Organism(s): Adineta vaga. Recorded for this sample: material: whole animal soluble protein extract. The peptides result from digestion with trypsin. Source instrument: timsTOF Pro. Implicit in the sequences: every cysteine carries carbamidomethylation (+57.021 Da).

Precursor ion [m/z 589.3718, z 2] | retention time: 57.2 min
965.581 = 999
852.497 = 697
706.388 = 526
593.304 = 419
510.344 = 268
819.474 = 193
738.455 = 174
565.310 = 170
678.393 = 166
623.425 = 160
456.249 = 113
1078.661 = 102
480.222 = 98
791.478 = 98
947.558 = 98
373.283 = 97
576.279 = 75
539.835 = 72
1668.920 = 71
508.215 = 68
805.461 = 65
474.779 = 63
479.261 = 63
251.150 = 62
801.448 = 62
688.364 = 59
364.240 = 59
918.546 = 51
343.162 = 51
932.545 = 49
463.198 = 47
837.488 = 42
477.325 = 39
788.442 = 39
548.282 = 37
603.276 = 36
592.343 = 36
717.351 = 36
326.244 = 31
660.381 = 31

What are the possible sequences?
VLLNDIHLLK
Match confidence: 99%

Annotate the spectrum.
251.150: int. IH, 326.244: b3, 343.162: int. LND, 373.283: y3, 456.249: int. LLND, 474.779: y8-NH3 2+, 479.261: int. DIHL, 480.222: int. NDIH, 510.344: y4, 539.835: y9 2+, 623.425: y5, 738.455: y6, 788.442: b7-NH3, 805.461: b7, 852.497: y7, 918.546: b8, 965.581: y8, 1078.661: y9

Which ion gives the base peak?
m/z 965.581 corresponds to y8, i.e. the last 8 residues (LNDIHLLK), charge 1+.

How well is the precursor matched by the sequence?
The error is +5.1 ppm relative to the theoretical m/z of 589.3688.